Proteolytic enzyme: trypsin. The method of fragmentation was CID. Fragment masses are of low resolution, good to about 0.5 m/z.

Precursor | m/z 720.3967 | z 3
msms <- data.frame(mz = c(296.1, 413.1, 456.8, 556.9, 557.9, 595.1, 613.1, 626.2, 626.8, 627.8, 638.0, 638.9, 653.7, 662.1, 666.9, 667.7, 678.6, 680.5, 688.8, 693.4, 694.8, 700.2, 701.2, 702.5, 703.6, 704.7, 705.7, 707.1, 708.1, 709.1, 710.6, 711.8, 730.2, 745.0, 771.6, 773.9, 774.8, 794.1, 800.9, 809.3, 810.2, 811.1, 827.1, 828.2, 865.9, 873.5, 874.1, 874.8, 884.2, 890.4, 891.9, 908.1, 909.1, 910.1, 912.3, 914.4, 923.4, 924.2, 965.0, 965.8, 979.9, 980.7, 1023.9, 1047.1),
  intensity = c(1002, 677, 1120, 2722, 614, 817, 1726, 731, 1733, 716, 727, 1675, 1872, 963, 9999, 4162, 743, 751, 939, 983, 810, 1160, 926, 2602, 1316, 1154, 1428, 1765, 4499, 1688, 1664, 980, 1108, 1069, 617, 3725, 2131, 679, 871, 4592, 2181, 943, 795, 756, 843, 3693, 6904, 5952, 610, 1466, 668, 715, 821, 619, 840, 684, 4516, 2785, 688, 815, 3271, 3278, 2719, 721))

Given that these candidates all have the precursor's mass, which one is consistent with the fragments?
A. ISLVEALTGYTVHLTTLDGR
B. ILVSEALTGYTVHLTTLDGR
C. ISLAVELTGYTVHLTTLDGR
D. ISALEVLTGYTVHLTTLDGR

ISLVEALTGYTVHLTTLDGR, option A. Matched b and y ions stand at 18 for A, 16 for B, 15 for C and 14 for D.

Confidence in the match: 0.99
Ions assigned: {"666.9": "y12^2+", "874.1": "y16^2+", "809.3": "y15^2+", "923.4": "y17^2+", "773.9": "y14^2+", "979.9": "y18^2+", "556.9": "y10^2+", "1023.9": "y19^2+", "456.8": "y8^2+", "296.1": "b3-H2O", "912.3": "y8"}